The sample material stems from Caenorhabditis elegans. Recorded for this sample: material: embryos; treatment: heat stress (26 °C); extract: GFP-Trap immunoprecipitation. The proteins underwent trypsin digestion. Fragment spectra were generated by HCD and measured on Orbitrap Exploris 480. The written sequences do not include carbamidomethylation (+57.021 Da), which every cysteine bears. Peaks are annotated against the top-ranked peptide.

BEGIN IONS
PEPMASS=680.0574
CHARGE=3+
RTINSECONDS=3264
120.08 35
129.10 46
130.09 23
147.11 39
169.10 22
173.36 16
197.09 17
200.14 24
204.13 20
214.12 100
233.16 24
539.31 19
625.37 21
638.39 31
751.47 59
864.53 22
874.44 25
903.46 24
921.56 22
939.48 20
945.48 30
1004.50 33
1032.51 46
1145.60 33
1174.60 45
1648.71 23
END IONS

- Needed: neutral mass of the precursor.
  2037.150 Da, i.e. (m/z − 1.00728) × 3.

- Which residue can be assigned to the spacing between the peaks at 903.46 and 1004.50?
  The residue matching the gap of 101.04 is threonine (T), residue mass 101.05.

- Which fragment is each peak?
  147.11 -> y1 | 625.37 -> y5 | 903.46 -> y7 | 1004.50 -> y8 | 1174.60 -> y10 | 539.31 -> b5 | 638.39 -> b6 | 751.47 -> b7 | 921.56 -> b9 | 129.10 -> y1-18 | 130.09 -> y1-17

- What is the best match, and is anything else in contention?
  * KPVDVVLLGLTDYHEVIK [99%]

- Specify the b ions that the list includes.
  b5, b6, b7 and b9.

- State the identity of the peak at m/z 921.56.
  For m/z 921.56, the assignment is b9: the first 9 residues (KPVDVVLLG), charge 1+.

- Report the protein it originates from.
  Bromo domain-containing protein (CELE_F13C5.2, O76561), residues 143 to 160.